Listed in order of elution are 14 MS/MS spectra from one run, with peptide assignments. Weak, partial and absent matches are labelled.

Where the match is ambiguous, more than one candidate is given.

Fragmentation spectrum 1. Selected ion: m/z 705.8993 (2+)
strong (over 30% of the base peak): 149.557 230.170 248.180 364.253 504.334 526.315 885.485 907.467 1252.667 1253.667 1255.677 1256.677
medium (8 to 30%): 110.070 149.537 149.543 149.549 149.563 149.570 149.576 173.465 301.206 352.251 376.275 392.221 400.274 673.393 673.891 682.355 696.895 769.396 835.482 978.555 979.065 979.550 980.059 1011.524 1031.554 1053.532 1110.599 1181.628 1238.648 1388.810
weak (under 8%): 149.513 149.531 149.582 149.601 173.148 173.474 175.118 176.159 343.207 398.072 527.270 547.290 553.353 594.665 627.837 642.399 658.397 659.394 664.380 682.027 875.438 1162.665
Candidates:
1. [TMT6plex]-AVLEQDQK[TMT6plex] and a sodium ion in place of a proton (+21.982 Da), position not fixed by the fragments - 90%
Protein match: glutamine--fructose-6-phosphate transaminase (isomerizing) (CTHT_0003740, G0RZP9); Taxon: Chaetomium thermophilum
Fragment ions:
230.170 intact tag
301.206 b1+
376.275 y1+
400.274 b2+
504.334 y2+
547.290 y7-NH3++
642.399 b4+
696.895 p-H2O++
769.396 y4+
907.467 b6+
1011.524 y6+
1110.599 y7+

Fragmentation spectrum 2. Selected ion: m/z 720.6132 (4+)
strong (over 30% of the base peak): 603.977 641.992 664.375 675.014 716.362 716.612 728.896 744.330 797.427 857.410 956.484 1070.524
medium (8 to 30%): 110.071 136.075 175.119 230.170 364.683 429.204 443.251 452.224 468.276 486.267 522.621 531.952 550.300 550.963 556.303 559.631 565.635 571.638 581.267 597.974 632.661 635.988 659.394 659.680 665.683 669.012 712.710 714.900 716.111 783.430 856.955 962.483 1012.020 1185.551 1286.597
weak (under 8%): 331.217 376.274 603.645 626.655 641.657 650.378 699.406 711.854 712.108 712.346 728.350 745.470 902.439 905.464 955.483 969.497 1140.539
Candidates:
1. [TMT6plex]-THMEELK[TMT6plex]EHTN[Deamidated]NVLYENYR - 98%
Mass error: -3.1 ppm; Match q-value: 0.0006; Protein match: Septin-like protein (CTHT_0032480, G0S572); Taxon: Chaetomium thermophilum
Fragment ions:
110.071 immonium H
136.075 immonium Y
175.119 y1+
230.170 intact tag
331.217 b1+
364.683 b4++
429.204 b5++
443.251 b7+++
452.224 y3+
468.276 b2+
486.267 b8+++
531.952 b9+++
565.635 b10+++
581.267 y4+
603.977 b11+++
641.992 b12+++
664.375 b7++
675.014 b13+++
712.710 b14+++
716.111 p-H2O++++
716.362 p-NH3++++
716.612 p-NH3++++ isotope
728.896 b8++
744.330 y5+
797.427 b9++
902.439 b18+++
905.464 b11++
955.483 y13++
956.484 y7+
962.483 b12++
1012.020 b13++
1070.524 y8+
1185.551 y9+
1286.597 y10+

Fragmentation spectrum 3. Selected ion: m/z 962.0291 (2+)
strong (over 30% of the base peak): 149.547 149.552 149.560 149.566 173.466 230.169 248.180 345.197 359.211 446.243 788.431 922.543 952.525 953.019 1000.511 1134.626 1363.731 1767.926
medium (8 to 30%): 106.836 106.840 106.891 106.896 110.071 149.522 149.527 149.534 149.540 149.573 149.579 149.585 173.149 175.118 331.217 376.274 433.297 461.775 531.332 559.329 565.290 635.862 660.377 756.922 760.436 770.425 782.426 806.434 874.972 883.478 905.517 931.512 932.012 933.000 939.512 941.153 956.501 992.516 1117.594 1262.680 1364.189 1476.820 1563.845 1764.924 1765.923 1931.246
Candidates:
1. [TMT6plex]-ESITQPDK[TMT6plex]FWGR with an M+1 precursor - 99%
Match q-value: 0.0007; Protein match: Acetyl-coenzyme A synthetase (CTHT_0004420, G0RZW2); Taxon: Chaetomium thermophilum
Fragment ions:
175.118 y1+
230.169 intact tag
331.217 a1+
359.211 b1+
446.243 b2+
531.332 a3+
559.329 b3+
565.290 y4+
660.377 b4+
760.436 a5+
770.425 b5-H2O+
782.426 y11++
788.431 b5+
806.434 internal DK[TMT6plex]FW
905.517 y5-NH3+
922.543 y5+
952.525 p-H2O++
953.019 p-NH3++
1000.511 b7+
1117.594 y7-NH3+
1134.626 y7+
1262.680 y8+
1363.731 y9+
1476.820 y10+
1563.845 y11+

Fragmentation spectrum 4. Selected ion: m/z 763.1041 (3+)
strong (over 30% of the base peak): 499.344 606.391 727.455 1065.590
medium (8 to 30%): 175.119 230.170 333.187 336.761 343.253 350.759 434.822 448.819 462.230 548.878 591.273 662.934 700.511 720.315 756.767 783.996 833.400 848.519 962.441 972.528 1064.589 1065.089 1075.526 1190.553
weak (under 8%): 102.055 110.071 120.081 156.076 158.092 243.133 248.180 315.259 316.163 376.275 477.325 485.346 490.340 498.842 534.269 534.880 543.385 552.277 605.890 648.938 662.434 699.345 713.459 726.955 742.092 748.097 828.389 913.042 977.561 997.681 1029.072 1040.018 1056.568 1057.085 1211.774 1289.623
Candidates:
1. [TMT6plex]-IK[TMT6plex]PVTVDLELEEEGTR with an M+1 precursor - 99%
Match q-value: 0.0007; Protein match: Septin-type G domain-containing protein (CTHT_0011000, G0S0R8); Taxon: Chaetomium thermophilum
Fragment ions:
102.055 immonium E
158.092 y1-NH3+
175.119 y1+
230.170 intact tag
243.133 internal LE
315.259 a1+
316.163 y3-NH3+
333.187 y3+
343.253 b1+
350.759 b2++
448.819 b4++
462.230 y4+
490.340 b5-H2O++
499.344 b5++
548.878 b6++
591.273 y5+
606.391 b7++
662.934 b8++
700.511 b2+
720.315 y6+
727.455 b9++
756.767 p-H2O+++
783.996 b10++
833.400 y7+
848.519 b11++
913.042 b12++
962.441 y8+
972.528 y15++
977.561 b13++
997.681 b5+
1075.526 y9+
1190.553 y10+
1211.774 b7+
1289.623 y11+

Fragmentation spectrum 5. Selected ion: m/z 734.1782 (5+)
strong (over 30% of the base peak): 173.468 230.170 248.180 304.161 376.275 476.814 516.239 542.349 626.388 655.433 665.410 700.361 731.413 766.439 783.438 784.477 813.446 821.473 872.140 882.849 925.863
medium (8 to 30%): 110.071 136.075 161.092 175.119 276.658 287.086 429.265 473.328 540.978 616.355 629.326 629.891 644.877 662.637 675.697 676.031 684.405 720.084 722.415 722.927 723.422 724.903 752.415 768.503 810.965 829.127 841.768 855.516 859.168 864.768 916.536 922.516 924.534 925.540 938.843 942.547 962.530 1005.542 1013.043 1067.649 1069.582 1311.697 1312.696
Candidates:
1. [TMT6plex]-GHQVAPAELEAHLLTHPYVDDC[Carbamidomethyl]AVIAIPDER with an M+1 precursor - 90%
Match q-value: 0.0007; Protein match: Phenylacetyl-CoA ligase-like protein (CTHT_0008210, G0RZZ9); Taxon: Chaetomium thermophilum
Fragment ions:
110.071 immonium H
136.075 immonium Y
175.119 y1+
230.170 intact tag
276.658 b3++
304.161 y2+
516.239 y4+
629.326 y5+
700.361 y6+
722.415 b5+
723.422 b5+ isotope
813.446 y7+
841.768 b21+++

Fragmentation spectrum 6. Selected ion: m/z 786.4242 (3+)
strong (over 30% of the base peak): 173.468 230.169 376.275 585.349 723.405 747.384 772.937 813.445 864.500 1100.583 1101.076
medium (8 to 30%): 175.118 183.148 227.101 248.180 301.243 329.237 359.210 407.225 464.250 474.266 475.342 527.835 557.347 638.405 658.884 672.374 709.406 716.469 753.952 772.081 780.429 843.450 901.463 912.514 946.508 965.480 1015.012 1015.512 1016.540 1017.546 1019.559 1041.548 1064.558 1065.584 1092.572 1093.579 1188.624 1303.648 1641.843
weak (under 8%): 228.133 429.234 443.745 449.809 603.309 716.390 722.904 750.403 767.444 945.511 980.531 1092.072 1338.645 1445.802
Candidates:
1. [TMT6plex]-VVEDTTAAINLDPEYVK[TMT6plex] with a sodium ion in place of a proton (+21.982 Da); the site is not settled - 90%
Protein match: Mitochondrial import receptor subunit-like protein (CTHT_0062880, G0SE88); Taxon: Chaetomium thermophilum
Fragment ions:
230.169 intact tag
301.243 a1+
329.237 b1+
376.275 y1+
475.342 y2+
557.347 b3+
638.405 y3+
672.374 b4+
767.444 y4+
843.450 y13++
864.500 y5+
945.511 b7+
965.480 y15++
1015.012 y16++
1015.512 y16++ isotope
1016.540 b8+

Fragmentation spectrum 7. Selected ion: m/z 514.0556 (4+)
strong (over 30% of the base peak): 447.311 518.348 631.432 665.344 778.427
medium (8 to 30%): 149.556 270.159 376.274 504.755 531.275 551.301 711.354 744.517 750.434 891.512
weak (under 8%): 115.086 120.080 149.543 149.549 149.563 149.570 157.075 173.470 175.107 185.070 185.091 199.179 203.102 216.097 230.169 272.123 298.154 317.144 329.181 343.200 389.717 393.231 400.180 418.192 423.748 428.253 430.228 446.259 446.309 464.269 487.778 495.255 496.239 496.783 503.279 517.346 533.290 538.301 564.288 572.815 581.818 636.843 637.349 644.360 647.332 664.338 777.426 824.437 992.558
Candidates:
1. [TMT6plex]-YASNLITTSQLIAAK[TMT6plex] with an M+1 precursor - 95%
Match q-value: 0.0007; Protein match: RuvB-like helicase (CTHT_0006170, G0RYC2); Taxon: Chaetomium thermophilum
Fragment ions:
175.107 internal TT-CO
185.091 internal TT-H2O
203.102 internal TT
216.097 internal SQ
230.169 intact tag
317.144 internal TSQ
329.181 internal SQL
376.274 y1+
393.231 b1+
418.192 internal TTSQ
430.228 internal TSQL
446.259 b2-H2O+
447.311 y2+
464.269 b2+
518.348 y3+
533.290 b3-H2O+
551.301 b3+
631.432 y4+
637.349 a4+
647.332 b4-H2O+
665.344 b4+
744.517 y5+
750.434 a5+
778.427 b5+
891.512 b6+
992.558 b7+

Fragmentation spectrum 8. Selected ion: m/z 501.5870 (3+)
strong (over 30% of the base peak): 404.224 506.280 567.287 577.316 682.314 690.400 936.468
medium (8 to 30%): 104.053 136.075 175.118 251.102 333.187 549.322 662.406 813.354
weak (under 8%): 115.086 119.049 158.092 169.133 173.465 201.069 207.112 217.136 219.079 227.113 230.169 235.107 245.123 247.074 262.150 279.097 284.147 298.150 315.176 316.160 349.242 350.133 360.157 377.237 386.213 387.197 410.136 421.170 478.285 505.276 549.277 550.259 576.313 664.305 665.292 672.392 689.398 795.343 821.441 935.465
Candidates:
1. [TMT6plex]-FEALMDYAASR - 99%
Mass error: -3.1 ppm; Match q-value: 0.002; Protein match: Citrate synthase (CTHT_0010810, G0S0Q0); Taxon: Chaetomium thermophilum
Fragment ions:
104.053 immonium M
136.075 immonium Y
158.092 y1-NH3+
175.118 y1+
207.112 internal YA-CO
219.079 internal MD-CO
230.169 intact tag
235.107 internal YA
245.123 y2-NH3+
247.074 internal MD
251.102 internal DY-CO
262.150 y2+
279.097 internal DY
284.147 y5++
315.176 y3-H2O+
316.160 y3-NH3+
333.187 y3+
349.242 a1+
350.133 internal DYA
360.157 internal LMD
377.237 b1+
386.213 y4-H2O+
387.197 y4-NH3+
404.224 y4+
410.136 internal MDY
421.170 internal DYAA
478.285 a2+
506.280 b2+
549.277 y5-H2O+
549.322 a3+
550.259 y5-NH3+
567.287 y5+
577.316 b3+
662.406 a4+
664.305 y6-H2O+
665.292 y6-NH3+
672.392 b4-H2O+
682.314 y6+
690.400 b4+
795.343 y7-H2O+
813.354 y7+
821.441 b5+
936.468 b6+

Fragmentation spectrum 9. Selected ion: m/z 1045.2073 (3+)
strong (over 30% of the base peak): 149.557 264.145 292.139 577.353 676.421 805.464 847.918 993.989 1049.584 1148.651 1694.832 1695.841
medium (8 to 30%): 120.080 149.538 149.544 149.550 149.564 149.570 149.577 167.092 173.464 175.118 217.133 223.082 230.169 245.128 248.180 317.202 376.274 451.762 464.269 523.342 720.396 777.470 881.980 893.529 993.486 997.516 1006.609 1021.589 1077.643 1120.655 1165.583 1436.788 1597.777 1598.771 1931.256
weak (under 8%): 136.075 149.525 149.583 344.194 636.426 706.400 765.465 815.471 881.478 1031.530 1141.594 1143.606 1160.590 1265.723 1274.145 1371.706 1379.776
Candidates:
1. [TMT6plex]-SFLVEPFVPH[Carbamidomethyl]PPETEYYININSVR - 75%
Fragment ions:
120.080 immonium F
136.075 immonium Y
175.118 y1+
217.133 internal PF-CO
230.169 intact tag
245.128 internal PF
264.145 internal PH[Carbamidomethyl]-CO
292.139 internal PH[Carbamidomethyl]
317.202 b1+
344.194 y3-NH3+
464.269 b2+
577.353 b3+
676.421 b4+
720.396 b10++
777.470 a5+
805.464 b5+
815.471 y7+
847.918 y14++
993.486 y16++
993.989 y16++ isotope
1021.589 a7+
1049.584 b7+
1120.655 a8+
1141.594 y9+
1148.651 b8+
1597.777 y13+
1598.771 y13+ isotope
1694.832 y14+
1695.841 y14+ isotope

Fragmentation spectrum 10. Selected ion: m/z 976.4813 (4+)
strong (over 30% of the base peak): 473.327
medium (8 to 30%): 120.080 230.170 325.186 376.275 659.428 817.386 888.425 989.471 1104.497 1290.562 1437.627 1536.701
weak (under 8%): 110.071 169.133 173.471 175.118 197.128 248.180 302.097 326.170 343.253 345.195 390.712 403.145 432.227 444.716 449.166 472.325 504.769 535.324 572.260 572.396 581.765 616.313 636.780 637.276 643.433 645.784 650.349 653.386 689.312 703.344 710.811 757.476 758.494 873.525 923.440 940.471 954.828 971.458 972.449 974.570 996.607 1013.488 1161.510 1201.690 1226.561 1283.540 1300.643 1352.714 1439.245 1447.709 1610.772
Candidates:
1. [TMT6plex]-DSPSSNATN[Deamidated]GEFVPVQPLDTFDSGSFTDVSVPK[TMT6plex] with an M+2 precursor - 90%
Protein match: Uncharacterized protein (CTHT_0060120, G0SEY3); Taxon: Chaetomium thermophilum
Fragment ions:
120.080 immonium F
169.133 internal VP-CO
197.128 internal VP
230.170 intact tag
302.097 internal N[Deamidated]GE
325.186 internal PVQ
326.170 internal PLD
345.195 b1+
376.275 y1+
403.145 internal TN[Deamidated]GE
432.227 b2+
449.166 internal N[Deamidated]GEF
473.327 y2+
535.324 internal PVQPL
572.396 y3+
616.313 b4+
650.349 internal PVQPLD
659.428 y4+
689.312 internal PLDTFD
703.344 b5+
758.494 y5+
817.386 b6+
873.525 y6+
888.425 b7+
971.458 b8-H2O+
972.449 b8-NH3+
974.570 y7+
989.471 b8+
1104.497 b9+
1161.510 b10+
1290.562 b11+
1352.714 y11+
1437.627 b12+
1447.709 y25-H2O++
1536.701 b13+

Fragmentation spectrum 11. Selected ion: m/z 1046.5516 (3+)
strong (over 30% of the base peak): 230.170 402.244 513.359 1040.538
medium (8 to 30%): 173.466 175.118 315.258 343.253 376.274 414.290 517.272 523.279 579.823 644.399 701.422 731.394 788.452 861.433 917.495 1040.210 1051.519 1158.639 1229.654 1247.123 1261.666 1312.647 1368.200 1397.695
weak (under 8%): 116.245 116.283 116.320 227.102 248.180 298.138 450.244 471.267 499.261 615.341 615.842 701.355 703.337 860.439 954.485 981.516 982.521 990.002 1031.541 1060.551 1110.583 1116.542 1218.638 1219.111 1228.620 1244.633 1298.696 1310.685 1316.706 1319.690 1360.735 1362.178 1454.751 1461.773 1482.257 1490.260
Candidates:
1. [TMT6plex]-IAVMGSEQLASVMETVGSGK[TMT6plex]GEN[Deamidated]GGLR with an M+1 precursor - 90%
Protein match: methylcrotonoyl-CoA carboxylase (CTHT_0013320, G0S1E6); Taxon: Chaetomium thermophilum
Fragment ions:
175.118 y1+
230.170 intact tag
315.258 a1+
343.253 b1+
402.244 y4+
414.290 b2+
513.359 b3+
517.272 y5+
644.399 b4+
701.422 b5+
703.337 y7+
731.394 y13++
788.452 b6+
861.433 y15++
917.495 b7+
954.485 y17++
990.002 y18++
1040.210 p-H2O+++
1040.538 p-NH3+++
1110.583 y20++
1158.639 b9+
1244.633 y11-NH3+
1247.123 y23++
1261.666 y11+
1298.696 b11-H2O+
1310.685 b22++
1312.647 y24++
1316.706 b11+
1360.735 y12+
1362.178 y25++
1368.200 b23++
1397.695 y26++
1461.773 y13+

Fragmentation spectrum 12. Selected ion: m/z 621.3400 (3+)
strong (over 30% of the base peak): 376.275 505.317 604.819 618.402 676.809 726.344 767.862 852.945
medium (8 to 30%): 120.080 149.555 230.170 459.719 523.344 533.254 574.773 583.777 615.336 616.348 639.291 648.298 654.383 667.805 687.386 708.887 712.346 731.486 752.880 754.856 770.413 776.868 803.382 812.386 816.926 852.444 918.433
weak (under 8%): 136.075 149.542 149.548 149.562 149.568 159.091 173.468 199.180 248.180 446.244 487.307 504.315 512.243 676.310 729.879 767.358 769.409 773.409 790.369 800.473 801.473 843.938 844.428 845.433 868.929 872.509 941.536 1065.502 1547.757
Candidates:
1. [TMT6plex]-SEGIALASLDMFK[TMT6plex] with a sodium ion in place of a proton (+21.982 Da) (unlocalised) - 90%
Protein match: Uracil catabolism protein (CTHT_0027580, G0S764); Taxon: Chaetomium thermophilum
Fragment ions:
120.080 immonium F
230.170 intact tag
376.275 y1+
446.244 b2+
523.344 y2+
615.336 p-H2O+++
616.348 b4+
654.383 y3+
687.386 b5+
708.887 y11++
773.409 y12++
800.473 b6+

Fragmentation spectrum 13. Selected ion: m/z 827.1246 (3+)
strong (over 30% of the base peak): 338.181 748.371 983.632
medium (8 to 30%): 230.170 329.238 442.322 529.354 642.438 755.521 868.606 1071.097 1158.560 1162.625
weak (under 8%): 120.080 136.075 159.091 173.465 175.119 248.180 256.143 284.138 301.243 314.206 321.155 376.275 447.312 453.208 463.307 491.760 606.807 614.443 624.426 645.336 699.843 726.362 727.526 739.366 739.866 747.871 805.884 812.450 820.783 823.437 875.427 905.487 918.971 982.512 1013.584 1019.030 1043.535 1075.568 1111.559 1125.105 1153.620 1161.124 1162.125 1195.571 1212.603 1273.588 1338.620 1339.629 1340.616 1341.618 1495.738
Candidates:
1. [TMT6plex]-VLSLLIDPWTEGK[TMT6plex]DDYR with an M+1 precursor - 99%
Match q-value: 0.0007; Protein match: Aromatic amino acid aminotransferase-like protein (CTHT_0062120, G0SE20); Taxon: Chaetomium thermophilum
Fragment ions:
136.075 immonium Y
159.091 immonium W
175.119 y1+
230.170 intact tag
256.143 internal PW-CO
284.138 internal PW
301.243 a1+
314.206 internal LSL
321.155 y2-NH3+
329.238 b1+
338.181 y2+
442.322 b2+
453.208 y3+
491.760 y6++
529.354 b3+
606.807 y8++
614.443 a4+
624.426 b4-H2O+
642.438 b4+
645.336 internal GK[TMT6plex]DD
699.843 y9++
727.526 a5+
739.366 y10-H2O++
739.866 y10-H2O++ isotope
748.371 y10++
755.521 b5+
805.884 y11++
820.783 p-H2O+++
868.606 b6+
918.971 y13++
982.512 y6+
983.632 b7+
1013.584 b14++
1019.030 y15++
1071.097 b15++
1075.568 y16++
1111.559 y7+
1195.571 y8-NH3+
1212.603 y8+
1495.738 y10+

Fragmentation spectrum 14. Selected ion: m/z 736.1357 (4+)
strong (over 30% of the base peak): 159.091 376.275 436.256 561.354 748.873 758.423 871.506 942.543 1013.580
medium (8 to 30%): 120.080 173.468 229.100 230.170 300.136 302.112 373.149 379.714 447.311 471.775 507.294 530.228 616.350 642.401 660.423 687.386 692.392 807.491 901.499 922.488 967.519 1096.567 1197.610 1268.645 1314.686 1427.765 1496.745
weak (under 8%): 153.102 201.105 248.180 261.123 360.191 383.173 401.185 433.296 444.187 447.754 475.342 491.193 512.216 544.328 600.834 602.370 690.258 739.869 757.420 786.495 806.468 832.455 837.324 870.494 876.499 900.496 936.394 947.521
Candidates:
1. [TMT6plex]-TLGDAALAAWDIPM[Oxidation]ATEC[Carbamidomethyl]FVNAK[TMT6plex] with an M+2 precursor - 85%
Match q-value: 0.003; Protein match: Coatomer subunit beta' (CTHT_0037490, G0S7Y9); Taxon: Chaetomium thermophilum
Fragment ions:
120.080 immonium F
159.091 immonium W
230.170 intact tag
302.112 internal WD
373.149 internal AWD
376.275 y1+
444.187 internal AAWD
447.311 y2+
544.328 y3-NH3+
561.354 y3+
616.350 b4+
660.423 y4+
687.386 b5+
758.423 b6+
807.491 y5+
871.506 b7+
942.543 b8+
967.519 y6+
1013.580 b9+
1096.567 y7+
1197.610 y8+
1268.645 y9+
1314.686 b11+
1427.765 b12+

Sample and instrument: Sample: Thermochaetoides thermophila. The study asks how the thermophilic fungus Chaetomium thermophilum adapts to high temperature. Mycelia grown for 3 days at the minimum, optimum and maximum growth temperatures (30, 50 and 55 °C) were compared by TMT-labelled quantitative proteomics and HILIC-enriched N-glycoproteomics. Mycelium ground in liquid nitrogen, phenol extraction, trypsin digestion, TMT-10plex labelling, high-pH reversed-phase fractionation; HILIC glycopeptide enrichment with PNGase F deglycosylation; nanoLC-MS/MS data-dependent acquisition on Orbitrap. Sample details: strain: CGMCC 3.17990; material: mycelium; medium: CCM medium; time: 3 days growth; temperature: 30, 50 and 55 °C mixed in one TMT set; fraction: 10. Cleaved with trypsin. How were the spectra acquired? On Q Exactive Plus, using HCD.